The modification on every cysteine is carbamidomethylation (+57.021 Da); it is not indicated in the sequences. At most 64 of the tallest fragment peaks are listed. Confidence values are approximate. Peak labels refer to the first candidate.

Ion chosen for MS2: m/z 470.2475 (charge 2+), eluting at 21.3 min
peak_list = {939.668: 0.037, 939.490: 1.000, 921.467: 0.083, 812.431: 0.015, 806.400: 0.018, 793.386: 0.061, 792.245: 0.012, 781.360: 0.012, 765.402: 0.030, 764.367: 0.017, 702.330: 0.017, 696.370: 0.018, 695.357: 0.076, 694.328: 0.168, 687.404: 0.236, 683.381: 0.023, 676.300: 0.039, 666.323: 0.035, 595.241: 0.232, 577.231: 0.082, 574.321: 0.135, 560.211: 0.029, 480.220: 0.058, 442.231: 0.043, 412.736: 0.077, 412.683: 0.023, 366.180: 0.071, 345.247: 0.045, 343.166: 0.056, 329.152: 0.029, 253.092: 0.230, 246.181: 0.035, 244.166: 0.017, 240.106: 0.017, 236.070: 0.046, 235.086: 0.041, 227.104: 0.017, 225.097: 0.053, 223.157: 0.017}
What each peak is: 246.181 is y2, 345.247 is y3, 574.321 is y5, 687.404 is y6, 412.736 is y7++, 253.092 is b2, 366.180 is b3, 480.220 is b4, 595.241 is b5, 694.328 is b6, 793.386 is b7, 235.086 is b2-H2O, 577.231 is b5-H2O, 676.300 is b6-H2O, 225.097 is a2, 666.323 is a6, 939.490 is prec, 442.231 is internal INDV
Sequences that fit:
1. DHINDVVK | secure
Mods: none; Chemical formula: C40H66N12O14; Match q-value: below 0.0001; Observed mass: 938.480 Da; Stretches of unproven order: none

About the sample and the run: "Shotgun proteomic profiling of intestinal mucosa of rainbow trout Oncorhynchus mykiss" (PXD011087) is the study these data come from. The sample under study is from Oncorhynchus mykiss. Sample details: material: posterior intestinal mucosa; treatment: mock exposure (sterile tryptic soya broth); time: 3 days post exposure; extract: FASP tryptic digest. The enzyme used for digestion was trypsin. Tandem mass spectra were obtained on TripleTOF 5600.